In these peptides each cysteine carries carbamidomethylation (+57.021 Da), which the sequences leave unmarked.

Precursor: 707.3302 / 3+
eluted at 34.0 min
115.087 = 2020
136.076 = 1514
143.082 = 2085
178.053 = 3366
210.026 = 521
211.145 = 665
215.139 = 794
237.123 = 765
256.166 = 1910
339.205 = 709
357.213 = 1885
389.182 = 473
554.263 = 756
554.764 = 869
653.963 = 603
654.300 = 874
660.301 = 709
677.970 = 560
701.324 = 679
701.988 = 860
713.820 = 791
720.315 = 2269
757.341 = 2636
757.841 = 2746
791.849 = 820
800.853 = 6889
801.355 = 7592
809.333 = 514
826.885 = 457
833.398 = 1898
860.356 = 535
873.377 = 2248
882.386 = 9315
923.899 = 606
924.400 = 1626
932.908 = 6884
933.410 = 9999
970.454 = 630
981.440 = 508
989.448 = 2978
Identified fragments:
y17++ 13C: 933.410
y16++: 882.386
y15++ 13C: 801.355
y15++: 800.853
y17++: 932.908
y18++: 989.448
y14++ 13C: 757.841
y14++: 757.341
y7: 720.315
y16-H2O++: 873.377
b2: 143.082
a2: 115.087
b3: 256.166
y8: 833.398
b4: 357.213
y17-NH3++: 924.400
immonium Y: 136.076
y10++ 13C: 554.764
y15-H2O++: 791.849
int LT: 215.139
y13++: 713.820
y10++: 554.263
b4-H2O: 339.205
prec-H2O+++: 701.324
y9: 970.454
y17-H2O++: 923.899
Interpretation: AALTYSSGFDHHLGDQSGEK - 0.99
Mods: none
Elemental formula: C91H134N26O33
Precursor error: +3.8 ppm
Matched intensity: 87%
Protein: Zinc finger protein 445 (ZNF445, P59923)
Protein positions: 576-595
Species: Homo sapiens
Precursor neutral mass: 2118.969 Da

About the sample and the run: Organism(s): Homo sapiens. Sample conditions: strain: U2OS; material: cells; method: Q Exactive HF; fraction: F2. Proteins were digested with trypsin. Ion dissociation was performed by HCD.